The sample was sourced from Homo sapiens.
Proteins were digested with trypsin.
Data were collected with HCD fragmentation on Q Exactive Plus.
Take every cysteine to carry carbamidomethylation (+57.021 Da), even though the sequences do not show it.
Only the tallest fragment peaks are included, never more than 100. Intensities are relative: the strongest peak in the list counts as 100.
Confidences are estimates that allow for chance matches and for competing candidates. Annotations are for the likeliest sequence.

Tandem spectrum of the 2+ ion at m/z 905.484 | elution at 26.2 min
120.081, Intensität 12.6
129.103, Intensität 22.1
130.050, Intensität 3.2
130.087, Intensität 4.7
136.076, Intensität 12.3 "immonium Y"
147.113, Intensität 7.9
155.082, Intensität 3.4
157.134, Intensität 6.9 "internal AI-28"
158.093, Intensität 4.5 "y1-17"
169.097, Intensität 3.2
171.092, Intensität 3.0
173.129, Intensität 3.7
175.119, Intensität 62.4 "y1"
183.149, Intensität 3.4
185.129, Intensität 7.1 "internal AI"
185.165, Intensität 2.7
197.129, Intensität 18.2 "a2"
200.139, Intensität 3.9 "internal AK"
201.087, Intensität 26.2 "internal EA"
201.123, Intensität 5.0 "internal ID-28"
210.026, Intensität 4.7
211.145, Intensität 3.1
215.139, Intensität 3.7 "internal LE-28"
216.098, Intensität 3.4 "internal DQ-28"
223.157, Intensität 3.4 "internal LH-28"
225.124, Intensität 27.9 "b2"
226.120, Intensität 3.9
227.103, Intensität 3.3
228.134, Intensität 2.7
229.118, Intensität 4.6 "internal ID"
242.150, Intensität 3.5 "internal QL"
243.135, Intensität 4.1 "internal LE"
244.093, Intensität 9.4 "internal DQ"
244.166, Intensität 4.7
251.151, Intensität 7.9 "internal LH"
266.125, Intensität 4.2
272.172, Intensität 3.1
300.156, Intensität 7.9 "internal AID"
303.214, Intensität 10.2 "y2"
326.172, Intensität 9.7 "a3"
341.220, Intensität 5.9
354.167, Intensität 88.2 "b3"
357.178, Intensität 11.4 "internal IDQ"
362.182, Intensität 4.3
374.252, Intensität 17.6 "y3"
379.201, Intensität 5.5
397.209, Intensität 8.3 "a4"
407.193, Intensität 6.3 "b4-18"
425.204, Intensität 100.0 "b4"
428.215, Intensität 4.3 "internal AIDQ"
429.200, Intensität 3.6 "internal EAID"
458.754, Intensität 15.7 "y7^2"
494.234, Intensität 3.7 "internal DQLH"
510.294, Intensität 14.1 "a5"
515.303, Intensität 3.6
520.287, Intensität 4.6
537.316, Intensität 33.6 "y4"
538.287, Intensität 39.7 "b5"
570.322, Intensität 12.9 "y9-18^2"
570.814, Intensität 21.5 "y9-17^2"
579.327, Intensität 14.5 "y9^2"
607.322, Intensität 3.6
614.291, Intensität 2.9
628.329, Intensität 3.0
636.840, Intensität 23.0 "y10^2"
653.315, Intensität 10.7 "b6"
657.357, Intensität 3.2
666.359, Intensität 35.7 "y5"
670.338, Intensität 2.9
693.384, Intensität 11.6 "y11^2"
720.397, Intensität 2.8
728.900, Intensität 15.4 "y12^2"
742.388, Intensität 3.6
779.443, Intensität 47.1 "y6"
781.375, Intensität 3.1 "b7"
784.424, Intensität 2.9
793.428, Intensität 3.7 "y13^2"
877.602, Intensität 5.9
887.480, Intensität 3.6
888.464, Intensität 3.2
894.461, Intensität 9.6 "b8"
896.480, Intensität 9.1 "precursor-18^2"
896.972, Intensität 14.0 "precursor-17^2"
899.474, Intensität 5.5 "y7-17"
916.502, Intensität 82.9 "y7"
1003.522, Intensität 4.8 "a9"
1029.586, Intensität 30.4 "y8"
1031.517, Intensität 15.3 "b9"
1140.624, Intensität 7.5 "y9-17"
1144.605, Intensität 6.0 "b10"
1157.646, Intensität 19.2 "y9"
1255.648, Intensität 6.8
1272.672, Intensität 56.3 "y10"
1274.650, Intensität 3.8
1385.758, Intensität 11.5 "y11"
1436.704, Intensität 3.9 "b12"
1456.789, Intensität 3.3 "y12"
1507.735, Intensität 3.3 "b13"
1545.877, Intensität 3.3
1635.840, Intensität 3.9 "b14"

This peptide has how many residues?
Length: 15 residues.

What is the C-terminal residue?
Arginine (R)

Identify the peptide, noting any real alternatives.
[-17.0265]-QLEAIDQLHLEYAKR
Assignment confidence: 0.99

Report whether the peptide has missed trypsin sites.
No cut occurred after K14, so the count is 1.

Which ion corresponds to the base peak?
The signal at m/z 425.204 is annotated b4: the first 4 residues (QLEA), charge 1+.

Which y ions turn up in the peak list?
y1, y2, y3, y4, y5, y6, y7, y8, y9, y10, y11, y12 and y13.